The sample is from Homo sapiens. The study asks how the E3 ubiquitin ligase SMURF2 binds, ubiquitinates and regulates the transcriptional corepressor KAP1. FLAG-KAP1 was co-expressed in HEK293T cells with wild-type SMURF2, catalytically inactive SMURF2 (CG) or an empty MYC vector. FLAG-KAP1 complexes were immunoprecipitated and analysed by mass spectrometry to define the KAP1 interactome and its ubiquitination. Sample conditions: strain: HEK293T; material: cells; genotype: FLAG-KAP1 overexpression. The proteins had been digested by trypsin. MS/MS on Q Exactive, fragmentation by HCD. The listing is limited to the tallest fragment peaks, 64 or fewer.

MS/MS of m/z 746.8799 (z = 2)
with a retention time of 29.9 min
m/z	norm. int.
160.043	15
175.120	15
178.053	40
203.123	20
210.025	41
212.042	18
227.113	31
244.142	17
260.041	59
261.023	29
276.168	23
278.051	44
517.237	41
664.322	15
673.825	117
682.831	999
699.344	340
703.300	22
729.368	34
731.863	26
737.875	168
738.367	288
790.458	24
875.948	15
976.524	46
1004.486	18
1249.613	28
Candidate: SRSGEGEVSGLMRK 0.90
PTMs: none | Calculated monoisotopic mass: 1491.7464 Da | Explained intensity: 31% | From protein: Transcription intermediary factor 1-beta (TRIM28, Q13263) | Species: Homo sapiens | Measured neutral mass: 1491.745 Da
Peak assignments: y7 790.458; y9 976.524; y12 1249.613; b2 244.142; b5 517.237; b7 703.300; b13(2+) 673.825; b2-17 227.113; prec-18(2+) 737.875; prec-17(2+) 738.367